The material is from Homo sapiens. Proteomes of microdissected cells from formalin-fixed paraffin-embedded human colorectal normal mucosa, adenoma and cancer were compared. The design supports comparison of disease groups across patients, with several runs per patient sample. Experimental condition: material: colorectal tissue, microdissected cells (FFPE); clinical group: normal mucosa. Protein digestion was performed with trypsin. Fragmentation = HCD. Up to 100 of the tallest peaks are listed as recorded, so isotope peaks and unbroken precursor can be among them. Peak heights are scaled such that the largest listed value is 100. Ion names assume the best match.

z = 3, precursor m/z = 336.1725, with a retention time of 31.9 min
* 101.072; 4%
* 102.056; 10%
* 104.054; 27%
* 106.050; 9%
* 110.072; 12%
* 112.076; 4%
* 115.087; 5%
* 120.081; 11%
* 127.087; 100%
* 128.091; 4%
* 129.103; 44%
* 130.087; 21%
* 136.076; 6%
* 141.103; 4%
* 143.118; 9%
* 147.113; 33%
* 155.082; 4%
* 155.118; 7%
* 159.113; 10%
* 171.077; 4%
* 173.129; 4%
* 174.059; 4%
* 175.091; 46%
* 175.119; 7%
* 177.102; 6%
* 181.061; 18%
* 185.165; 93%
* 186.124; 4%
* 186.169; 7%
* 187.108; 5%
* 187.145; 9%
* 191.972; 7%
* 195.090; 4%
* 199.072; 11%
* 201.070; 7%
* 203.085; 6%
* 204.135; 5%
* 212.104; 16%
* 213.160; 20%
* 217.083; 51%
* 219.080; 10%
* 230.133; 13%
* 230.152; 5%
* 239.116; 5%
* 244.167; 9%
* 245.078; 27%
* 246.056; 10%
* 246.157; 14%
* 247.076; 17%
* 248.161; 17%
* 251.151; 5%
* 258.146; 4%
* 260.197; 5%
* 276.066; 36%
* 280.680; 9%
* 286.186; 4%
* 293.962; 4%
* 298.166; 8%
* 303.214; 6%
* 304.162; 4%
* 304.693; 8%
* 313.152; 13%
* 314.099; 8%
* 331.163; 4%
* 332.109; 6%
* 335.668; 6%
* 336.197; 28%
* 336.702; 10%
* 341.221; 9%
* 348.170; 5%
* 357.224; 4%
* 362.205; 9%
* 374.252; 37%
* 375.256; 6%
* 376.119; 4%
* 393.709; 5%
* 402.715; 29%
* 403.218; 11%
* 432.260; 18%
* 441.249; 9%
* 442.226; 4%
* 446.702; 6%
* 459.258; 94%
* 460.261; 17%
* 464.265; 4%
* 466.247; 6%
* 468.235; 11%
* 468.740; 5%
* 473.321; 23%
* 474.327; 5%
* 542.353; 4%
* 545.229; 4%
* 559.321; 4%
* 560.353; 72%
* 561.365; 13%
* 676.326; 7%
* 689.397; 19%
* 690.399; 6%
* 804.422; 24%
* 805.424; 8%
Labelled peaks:
* 147.113 = y1
* 303.214 = y2
* 374.252 = y3
* 473.321 = y4
* 560.353 = y5
* 280.680 = y5++
* 689.397 = y6
* 804.422 = y7
* 402.715 = y7++
* 468.235 = y8++
* 203.085 = b2
* 129.103 = y1-H2O
* 130.087 = y1-NH3
* 286.186 = y2-NH3
* 357.224 = y3-NH3
* 393.709 = y7-H2O++
* 175.091 = a2
* 258.146 = int SVA
* 314.099 = int DES-H2O
* 332.109 = int DES
* 376.119 = int MDE
* 102.056 = imm(E)
* 104.054 = imm(M)
* 375.256 = y3 13C
* 403.218 = y7++ 13C
* 468.740 = y8++ 13C
* 474.327 = y4 13C
* 690.399 = y6 13C
* 805.424 = y7 13C
Plausible peptides:
#1 AMDESVARK [0.99]
PTMs: none; Molecular formula: C40H71N13O15S; Theoretical neutral mass: 1005.4913 Da; Mass error: +4.3 ppm; Share of listed intensity explained: 34%; Bonds covered: 8 of 8; Neutral mass: 1005.496 Da